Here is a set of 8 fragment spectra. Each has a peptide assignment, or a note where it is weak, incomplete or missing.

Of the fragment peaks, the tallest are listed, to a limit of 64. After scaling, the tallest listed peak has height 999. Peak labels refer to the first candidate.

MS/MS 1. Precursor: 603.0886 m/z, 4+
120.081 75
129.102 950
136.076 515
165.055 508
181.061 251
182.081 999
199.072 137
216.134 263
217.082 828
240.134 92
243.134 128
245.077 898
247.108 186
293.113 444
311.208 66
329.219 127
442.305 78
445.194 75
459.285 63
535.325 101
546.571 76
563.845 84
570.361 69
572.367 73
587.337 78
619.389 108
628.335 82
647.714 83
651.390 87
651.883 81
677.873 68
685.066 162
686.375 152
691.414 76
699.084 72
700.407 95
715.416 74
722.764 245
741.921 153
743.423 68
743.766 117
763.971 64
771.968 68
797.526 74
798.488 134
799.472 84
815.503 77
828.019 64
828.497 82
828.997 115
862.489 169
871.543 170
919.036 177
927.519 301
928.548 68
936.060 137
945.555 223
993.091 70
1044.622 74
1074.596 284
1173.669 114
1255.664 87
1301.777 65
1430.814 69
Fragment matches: y1 (182.081); b2 (245.077); a2 (217.082); imm(Y) (136.076); y2-H2O (293.113); b8 (927.519); int. SK (216.134); y15^2 (919.036); y14^2 (862.489); y12^2 (741.921); b6 (686.375); int. EL (243.134); int. LSK (329.219); b18^3 (700.407); y10 (1255.664); b11^2 (651.390); b7 (799.472); y10^2 (628.335); int. LSKI (442.305); imm(F) (120.081); b4 (445.194); b19^3 (743.423); y11^2 (677.873); int. LSK-H2O (311.208)
Ranking:
1. DELSKIIQKVFASRKELLEY - secure, 99%

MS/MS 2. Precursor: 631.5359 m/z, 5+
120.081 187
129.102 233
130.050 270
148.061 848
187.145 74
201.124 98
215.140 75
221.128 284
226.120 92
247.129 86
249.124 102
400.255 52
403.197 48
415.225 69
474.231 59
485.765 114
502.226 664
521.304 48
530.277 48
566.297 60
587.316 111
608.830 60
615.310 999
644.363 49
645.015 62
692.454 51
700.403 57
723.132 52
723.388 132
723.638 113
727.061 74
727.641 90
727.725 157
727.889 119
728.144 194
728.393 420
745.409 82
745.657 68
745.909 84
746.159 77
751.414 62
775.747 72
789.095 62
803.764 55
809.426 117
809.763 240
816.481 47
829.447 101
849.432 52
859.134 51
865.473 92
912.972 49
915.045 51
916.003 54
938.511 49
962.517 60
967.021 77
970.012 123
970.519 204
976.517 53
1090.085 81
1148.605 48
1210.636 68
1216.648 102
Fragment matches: b5 (615.310); y1 (148.061); b4 (502.226); b6 (728.393); int. TF-CO (221.128); y1-H2O (130.050); y22^3 iso1 (809.763); imm(F) (120.081); y22^3 (809.426); a5 (587.316); int. TF (249.124); y11 (1216.648); b7 (829.447); int. TV (201.124); int. PQ (226.120); y2 (247.129); int. IT (215.140); int. IT-CO (187.145); y21^3 (775.747); b7^2 (415.225); y11^2 (608.830); a4 (474.231); a6 (700.403); b8 (976.517); int. SAKL (400.255); b16^2 (912.972); b9-H2O^2 (530.277); b10 (1148.605)
Ranking:
1. DRTEIITFTAMMKSAKLPQTVKTLSDVE - probable, 90%

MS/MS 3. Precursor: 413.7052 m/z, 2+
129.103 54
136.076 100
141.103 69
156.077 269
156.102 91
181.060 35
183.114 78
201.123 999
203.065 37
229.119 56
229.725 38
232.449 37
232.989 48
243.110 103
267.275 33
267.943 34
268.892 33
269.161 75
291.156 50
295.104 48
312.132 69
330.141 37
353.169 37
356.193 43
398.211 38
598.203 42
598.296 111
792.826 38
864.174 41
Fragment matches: a2 (201.123); y1 (156.077); y5 (598.296); int. NQ (243.110); y2 (269.161); int. NQS-H2O (312.132); b2 (229.119); y3 (356.193); int. NQS (330.141)
Ranking:
1. DLNQSLH - favoured, 80%

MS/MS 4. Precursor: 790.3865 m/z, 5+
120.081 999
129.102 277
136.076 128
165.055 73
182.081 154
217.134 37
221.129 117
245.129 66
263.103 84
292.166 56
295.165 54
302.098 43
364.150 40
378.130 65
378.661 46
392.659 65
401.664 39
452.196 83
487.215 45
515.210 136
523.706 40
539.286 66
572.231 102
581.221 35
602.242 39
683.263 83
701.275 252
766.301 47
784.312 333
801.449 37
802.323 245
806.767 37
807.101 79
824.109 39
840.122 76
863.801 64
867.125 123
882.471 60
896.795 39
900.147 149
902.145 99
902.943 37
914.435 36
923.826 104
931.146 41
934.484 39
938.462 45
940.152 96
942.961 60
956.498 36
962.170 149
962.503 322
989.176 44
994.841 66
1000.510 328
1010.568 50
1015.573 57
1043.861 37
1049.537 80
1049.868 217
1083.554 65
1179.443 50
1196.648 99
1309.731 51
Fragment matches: imm(F) (120.081); y24^3 (1000.510); y23^3 iso1 (962.503); y25^3 iso1 (1049.868); y1 (182.081); y21^3 (900.147); y23^3 (962.170); imm(Y) (136.076); y20^3 (867.125); y22^3 (923.826); y9 (1196.648); int. FD (263.103); y25^3 (1049.537); int. PF (245.129); y4 (539.286); int. FDD (378.130); y7 (882.471); int. YK (292.166); y2 (295.165); y10 (1309.731); y8 (1010.568); int. DK[GG]E (487.215); int. DDA (302.098); y19^3 (824.109); int. PF-CO (217.134)
Ranking:
1. [Acetyl]-MADK[GG]EAFDDAVEERVINEEYKIWKKNTPFLY - favoured, 65%
2. [Acetyl]-MADKEAFDDAVEERVINEEYK[GG]IWKKNTPFLY - outside chance, 25%

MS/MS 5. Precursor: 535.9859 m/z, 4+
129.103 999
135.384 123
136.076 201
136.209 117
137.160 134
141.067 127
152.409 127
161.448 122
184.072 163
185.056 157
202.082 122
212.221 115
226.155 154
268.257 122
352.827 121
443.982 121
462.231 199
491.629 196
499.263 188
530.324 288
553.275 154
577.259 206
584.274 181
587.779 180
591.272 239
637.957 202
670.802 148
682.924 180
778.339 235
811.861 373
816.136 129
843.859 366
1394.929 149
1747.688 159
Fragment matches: y14-CH4SO^2 (811.861); y14^2 (843.859); y5 (591.272); y13^2 (778.339); y4 (462.231)
Ranking:
1. DPK[GG]MSETERQSM[Oxidation]ESERA - probable, 85%

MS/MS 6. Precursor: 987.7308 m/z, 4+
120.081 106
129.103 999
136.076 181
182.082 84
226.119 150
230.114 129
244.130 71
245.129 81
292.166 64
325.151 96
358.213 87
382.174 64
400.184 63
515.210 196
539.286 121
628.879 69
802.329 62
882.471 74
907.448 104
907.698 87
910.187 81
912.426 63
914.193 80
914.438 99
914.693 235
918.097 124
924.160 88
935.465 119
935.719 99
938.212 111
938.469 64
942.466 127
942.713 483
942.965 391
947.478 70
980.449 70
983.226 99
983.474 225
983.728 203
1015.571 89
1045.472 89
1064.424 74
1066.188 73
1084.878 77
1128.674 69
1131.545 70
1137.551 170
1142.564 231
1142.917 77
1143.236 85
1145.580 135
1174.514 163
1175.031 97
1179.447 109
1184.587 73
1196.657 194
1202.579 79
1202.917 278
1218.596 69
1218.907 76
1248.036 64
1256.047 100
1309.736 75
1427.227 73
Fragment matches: precursor-NH3^4 (983.474); precursor-NH3^4 iso1 (983.728); y9 (1196.657); imm(Y) (136.076); b19^2 (1174.514); b22^3 (918.097); y4 (539.286); b9 (1179.447); imm(F) (120.081); b20^2 (1256.047); precursor-H2O^4 (983.226); b17^2 (1045.472); int. PFL (358.213); y1 (182.082); y10 (1309.736); y7 (882.471); b8 (1064.424); b29^3 (1218.596); b6 (802.329)
Ranking:
1. [Acetyl]-MADK[GG]EAFDDAVEERVINEEYKIWKKNTPFLY - probable, 90%

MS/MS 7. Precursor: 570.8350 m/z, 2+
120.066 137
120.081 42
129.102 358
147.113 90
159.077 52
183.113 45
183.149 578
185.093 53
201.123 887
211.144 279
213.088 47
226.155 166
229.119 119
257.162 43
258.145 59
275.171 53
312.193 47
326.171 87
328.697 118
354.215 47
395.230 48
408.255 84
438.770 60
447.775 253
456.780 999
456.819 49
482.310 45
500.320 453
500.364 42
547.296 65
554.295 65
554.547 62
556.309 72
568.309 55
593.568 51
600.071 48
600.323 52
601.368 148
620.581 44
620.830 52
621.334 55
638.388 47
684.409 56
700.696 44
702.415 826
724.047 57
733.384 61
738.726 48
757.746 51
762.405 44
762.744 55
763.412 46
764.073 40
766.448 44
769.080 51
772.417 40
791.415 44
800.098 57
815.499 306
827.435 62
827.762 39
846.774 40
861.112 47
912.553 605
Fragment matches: y8^2 (456.780); a2 (201.123); y6 (702.415); y8 (912.553); int. LP-CO (183.149); y4 (500.320); y1-H2O (129.102); y7 (815.499); int. LP (211.144); y8-H2O^2 (447.775); int. PK (226.155); y5 (601.368); b2 (229.119); y1 (147.113); b3 (326.171); y7^2 (408.255); y2-NH3 (258.145); y6-H2O (684.409); y2 (275.171); int. PLTTPK (638.388); int. PKQ (354.215); int. PLT (312.193); y4-H2O (482.310); y2-H2O (257.162)
Ranking:
1. DLPLTTPKQK - secure, 99%

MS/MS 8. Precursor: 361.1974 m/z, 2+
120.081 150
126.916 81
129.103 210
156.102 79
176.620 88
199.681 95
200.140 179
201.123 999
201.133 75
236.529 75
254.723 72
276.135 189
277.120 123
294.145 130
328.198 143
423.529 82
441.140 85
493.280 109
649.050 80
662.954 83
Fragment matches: a2 (201.123); y3-H2O (276.135); int. AK (200.140); imm(F) (120.081); y3 (294.145); y5 (493.280)
Ranking:
1. DLAKAFG - outside chance, 30%

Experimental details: enzyme=Asp-N. Run on Orbitrap Exploris 480, fragmented with HCD.